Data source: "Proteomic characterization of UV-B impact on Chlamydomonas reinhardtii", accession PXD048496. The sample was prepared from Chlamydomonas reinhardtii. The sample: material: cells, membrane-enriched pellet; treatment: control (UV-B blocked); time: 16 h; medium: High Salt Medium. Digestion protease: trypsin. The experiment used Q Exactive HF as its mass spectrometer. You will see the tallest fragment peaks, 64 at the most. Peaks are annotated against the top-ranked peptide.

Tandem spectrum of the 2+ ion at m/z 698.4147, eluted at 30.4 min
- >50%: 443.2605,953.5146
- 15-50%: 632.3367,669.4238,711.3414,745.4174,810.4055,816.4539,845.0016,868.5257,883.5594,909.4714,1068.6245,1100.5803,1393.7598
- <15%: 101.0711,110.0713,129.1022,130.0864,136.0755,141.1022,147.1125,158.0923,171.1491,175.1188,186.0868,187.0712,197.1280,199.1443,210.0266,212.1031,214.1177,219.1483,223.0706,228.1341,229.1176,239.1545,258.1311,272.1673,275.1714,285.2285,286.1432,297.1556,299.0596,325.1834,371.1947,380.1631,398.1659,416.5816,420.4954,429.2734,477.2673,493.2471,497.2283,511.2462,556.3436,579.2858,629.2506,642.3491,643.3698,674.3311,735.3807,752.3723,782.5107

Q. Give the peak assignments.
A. y4 (443.2605), y8 (883.5594), y6 (669.4238), a2 (171.1491), y7 (782.5107), y5 (556.3436), b2 (199.1443), internal PAQ (297.1556), y1-H2O (129.1022), y2 (275.1714), y1 (147.1125), y1-NH3 (130.0864), immonium Q (101.0711)

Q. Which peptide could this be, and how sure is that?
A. VVEGQTILLPAQK [99%]

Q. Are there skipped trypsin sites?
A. Count: 0.

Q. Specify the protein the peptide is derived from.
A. LysM domain-containing protein (CHLRE_09g393765v5, A8J094), residues 68 to 80.

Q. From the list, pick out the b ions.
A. b2.

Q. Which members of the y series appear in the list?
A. y1, y2, y4, y5, y6, y7 and y8.